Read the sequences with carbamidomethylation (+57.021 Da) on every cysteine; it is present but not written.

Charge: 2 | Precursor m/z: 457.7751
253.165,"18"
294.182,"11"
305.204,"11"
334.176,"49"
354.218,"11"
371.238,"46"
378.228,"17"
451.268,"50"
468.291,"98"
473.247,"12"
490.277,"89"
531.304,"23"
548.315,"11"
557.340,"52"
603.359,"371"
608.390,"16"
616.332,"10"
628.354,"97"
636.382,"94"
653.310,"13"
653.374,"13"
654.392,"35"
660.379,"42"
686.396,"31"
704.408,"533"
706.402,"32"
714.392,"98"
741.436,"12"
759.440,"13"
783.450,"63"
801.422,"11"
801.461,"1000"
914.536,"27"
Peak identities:
334.176 y3 +PAF
490.277 y4 +R
603.359 y5 +L
704.408 y6 +T
801.461 y7 +P
473.247 y4-NH3
686.396 y6-H2O
783.450 y7-H2O
294.182 b3-H2O
371.238 int TLR
468.291 int PTLR
636.382 int PTLRPA
Candidate: IPTLRPAF
ID confidence: 99%
Modified residues: none; Chemical formula: C44H71N11O10; Precursor mass error: -3.2 ppm; Intensity explained: 80%; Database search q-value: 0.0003; Protein match: Acetyl-CoA acetyltransferase (CCNA_00938, A0A0H3C4Z7); Position in protein: 231-238; Organism: Caulobacter vibrioides

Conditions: The sample derives from Caulobacter vibrioides NA1000. Conditions of this sample: strain: NA1000; material: whole cells. Digestion: trypsin. Instrument for these spectra: timsTOF Pro.